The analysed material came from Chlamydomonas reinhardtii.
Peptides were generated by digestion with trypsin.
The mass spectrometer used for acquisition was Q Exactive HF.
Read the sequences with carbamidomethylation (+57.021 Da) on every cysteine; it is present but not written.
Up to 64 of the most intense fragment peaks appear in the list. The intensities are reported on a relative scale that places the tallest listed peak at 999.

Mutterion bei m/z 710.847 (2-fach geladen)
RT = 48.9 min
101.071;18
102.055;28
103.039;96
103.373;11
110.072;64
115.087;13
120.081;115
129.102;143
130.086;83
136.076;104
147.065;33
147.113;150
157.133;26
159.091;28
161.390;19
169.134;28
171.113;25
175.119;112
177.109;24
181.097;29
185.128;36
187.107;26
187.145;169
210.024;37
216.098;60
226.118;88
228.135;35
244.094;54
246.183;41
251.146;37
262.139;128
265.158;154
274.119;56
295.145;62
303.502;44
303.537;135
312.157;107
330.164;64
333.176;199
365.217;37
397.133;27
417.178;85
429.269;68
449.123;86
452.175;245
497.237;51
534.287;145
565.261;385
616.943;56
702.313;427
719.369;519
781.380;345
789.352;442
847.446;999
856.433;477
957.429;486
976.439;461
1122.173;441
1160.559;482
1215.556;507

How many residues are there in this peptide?
The peptide is 12 residues long.

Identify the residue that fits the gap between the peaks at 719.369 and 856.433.
With a residue mass of 137.059, histidine (H) matches the gap of 137.064.

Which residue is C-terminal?
Lysine, written K.

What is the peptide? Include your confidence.
1. (pyro)-QPENLHSWLADK	firm

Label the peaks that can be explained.
147.11 y1 +K, 262.14 y2 +D, 333.18 y3 +A, 719.37 y6 +SWL, 856.43 y7 +H, 452.18 b4, 565.26 b5 +L, 702.31 b6 +H, 789.35 b7 +S, 129.10 y1-H2O, 130.09 y1-NH3, 957.43 b8-H2O, 181.10 a2, 101.07 imm. Q, 102.06 imm. E, 110.07 imm. H, 159.09 imm. W

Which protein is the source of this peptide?
Eukaryotic translation initiation factor 3 subunit B (CHLRE_03g190100v5, A8IRV6), residues 175 to 186.

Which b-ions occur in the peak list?
b4, b5, b6 and b7.